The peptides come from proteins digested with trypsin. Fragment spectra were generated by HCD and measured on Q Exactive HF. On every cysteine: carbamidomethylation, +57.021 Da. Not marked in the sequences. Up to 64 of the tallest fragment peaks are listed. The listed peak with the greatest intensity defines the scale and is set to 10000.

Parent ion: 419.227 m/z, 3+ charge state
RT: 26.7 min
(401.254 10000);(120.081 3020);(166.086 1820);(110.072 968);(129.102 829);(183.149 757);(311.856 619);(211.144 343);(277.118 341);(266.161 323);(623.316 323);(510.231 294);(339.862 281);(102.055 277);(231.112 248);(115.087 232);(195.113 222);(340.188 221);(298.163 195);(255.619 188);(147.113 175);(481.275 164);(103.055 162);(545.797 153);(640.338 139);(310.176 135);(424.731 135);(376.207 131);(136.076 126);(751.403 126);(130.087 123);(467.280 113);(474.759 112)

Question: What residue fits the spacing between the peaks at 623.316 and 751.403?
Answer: The separation is 128.087, consistent with lysine (K) at residue mass 128.095.

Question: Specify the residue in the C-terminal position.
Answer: F, that is, phenylalanine.

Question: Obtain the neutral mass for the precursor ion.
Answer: First m/z − 1.00728, then × 3: 1254.659 Da.

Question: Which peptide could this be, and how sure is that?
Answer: HKEDIKPLEF
P(correct): 0.99

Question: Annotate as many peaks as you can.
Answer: immonium E = 102.06, immonium H = 110.07, immonium F = 120.08, y1 = 166.09, b4^2+ = 255.62, b2 = 266.16, y2-H2O = 277.12, PLE internal = 340.19, b6^2+ = 376.21, b7^2+ = 424.73, b8^2+ = 481.28, b4 = 510.23, b9^2+ = 545.80, b5 = 623.32, b6 = 751.40